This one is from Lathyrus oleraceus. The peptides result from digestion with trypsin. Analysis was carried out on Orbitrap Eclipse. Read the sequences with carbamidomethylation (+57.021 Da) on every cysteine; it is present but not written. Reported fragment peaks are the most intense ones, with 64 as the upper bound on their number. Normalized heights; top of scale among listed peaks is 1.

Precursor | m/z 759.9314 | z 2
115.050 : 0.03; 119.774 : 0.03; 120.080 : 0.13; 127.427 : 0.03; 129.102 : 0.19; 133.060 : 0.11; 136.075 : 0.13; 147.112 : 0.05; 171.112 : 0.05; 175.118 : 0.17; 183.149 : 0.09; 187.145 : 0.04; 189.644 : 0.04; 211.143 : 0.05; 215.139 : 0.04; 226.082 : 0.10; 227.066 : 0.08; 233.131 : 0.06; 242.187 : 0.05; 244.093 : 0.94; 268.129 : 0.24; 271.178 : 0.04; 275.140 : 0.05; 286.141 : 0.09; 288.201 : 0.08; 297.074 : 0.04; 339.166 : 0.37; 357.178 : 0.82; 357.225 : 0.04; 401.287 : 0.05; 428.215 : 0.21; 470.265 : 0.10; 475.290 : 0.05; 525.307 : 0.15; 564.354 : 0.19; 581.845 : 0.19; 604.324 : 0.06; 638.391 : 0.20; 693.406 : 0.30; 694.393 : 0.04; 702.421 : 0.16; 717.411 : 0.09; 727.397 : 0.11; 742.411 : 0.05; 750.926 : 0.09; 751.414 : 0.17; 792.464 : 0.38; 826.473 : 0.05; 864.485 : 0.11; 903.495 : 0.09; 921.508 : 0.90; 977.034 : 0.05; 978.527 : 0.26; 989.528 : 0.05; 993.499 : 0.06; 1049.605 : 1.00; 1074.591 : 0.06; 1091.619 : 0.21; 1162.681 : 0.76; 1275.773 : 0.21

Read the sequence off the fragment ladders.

Precursor m/z 759.9314 at 2+ works out to 1517.848 Da neutral mass.

The y-ion series, read from the C-terminus, with a start of 19.018 (water plus a proton):
y1 175.118: +156.100 = R
y2 288.201: +113.083 = L/I
y3 401.287: +113.086 = L/I
y4 564.354: +163.067 = Y
y5 693.406: +129.052 = E
y6 792.464: +99.058 = V
y7 921.508: +129.044 = E
y8 1049.605: +128.097 = K
y9 1162.681: +113.076 = L/I
y10 1275.773: +113.092 = L/I
Step from the final y ion to the whole peptide (MH+): 243.08 = perhaps D + Q, or E + N, or G + W (order unknown)

b ladder, starting at 1.007 for a proton, read from the N-terminus:
b2 244.093: +243.086 = perhaps D + Q, or E + N, or G + W (order unknown)
b3 357.178: +113.085 = L/I
b4 470.265: +113.087 = L/I
b6 727.397: +257.132 = perhaps A + W, or E + K, or R + T (order unknown)
b7 826.473: +99.076 = V

Combined: [243.086 Da]LLKEVEYLLR. These steps give only the mass of each gap. L = Leu or Ile.

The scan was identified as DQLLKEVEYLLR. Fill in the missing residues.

243.086: DQ, 243.086 by calculation
Total: 1517.845 Da calculated, 1517.848 Da from the precursor.

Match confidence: very high
Annotated peaks:
175.118: y(1)+
288.201: y(2)+
401.287: y(3)+
564.354: y(4)+
693.406: y(5)+
792.464: y(6)+
921.508: y(7)+
1049.605: y(8)+
525.307: y(8)++
1162.681: y(9)+
581.845: y(9)++
1275.773: y(10)+
638.391: y(10)++
702.421: y(11)++
244.093: b(2)+
357.178: b(3)+
470.265: b(4)+
727.397: b(6)+
826.473: b(7)+
271.178: y(2)-NH3+
903.495: y(7)-H2O+
226.082: b(2)-H2O+
227.066: b(2)-NH3+
339.166: b(3)-H2O+
750.926: prec-H2O++
751.414: prec-NH3++
242.187: LK internal
136.075: imm Y